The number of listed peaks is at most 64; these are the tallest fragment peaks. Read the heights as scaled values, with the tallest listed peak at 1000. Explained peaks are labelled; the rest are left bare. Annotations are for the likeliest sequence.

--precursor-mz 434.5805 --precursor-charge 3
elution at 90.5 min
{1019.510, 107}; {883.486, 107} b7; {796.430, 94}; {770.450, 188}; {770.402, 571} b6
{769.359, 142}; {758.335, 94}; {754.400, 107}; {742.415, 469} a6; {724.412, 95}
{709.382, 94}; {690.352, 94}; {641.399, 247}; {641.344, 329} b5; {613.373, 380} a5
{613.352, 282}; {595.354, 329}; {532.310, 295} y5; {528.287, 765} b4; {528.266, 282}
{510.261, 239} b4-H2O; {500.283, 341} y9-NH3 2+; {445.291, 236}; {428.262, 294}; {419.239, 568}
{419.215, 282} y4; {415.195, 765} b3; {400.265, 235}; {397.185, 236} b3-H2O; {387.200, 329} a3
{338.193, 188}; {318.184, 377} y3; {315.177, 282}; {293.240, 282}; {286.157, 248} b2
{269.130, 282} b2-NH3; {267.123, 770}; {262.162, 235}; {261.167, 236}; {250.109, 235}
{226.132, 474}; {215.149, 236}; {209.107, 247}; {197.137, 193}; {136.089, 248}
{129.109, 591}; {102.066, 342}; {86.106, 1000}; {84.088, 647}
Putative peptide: ERELLEITGNK
Confidence in the match: 99%
Mods: none; Chemical formula: C55H96N16O20; Monoisotopic mass: 1300.6987 Da; Precursor error: +16.1 ppm; Bond coverage: 7 of 10; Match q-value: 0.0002; Stretches of unproven order: E1-R2, G9-K11

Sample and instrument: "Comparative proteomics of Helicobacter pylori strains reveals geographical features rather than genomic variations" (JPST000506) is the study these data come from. Sample details: organism: Helicobacter pylori. enzyme=trypsin.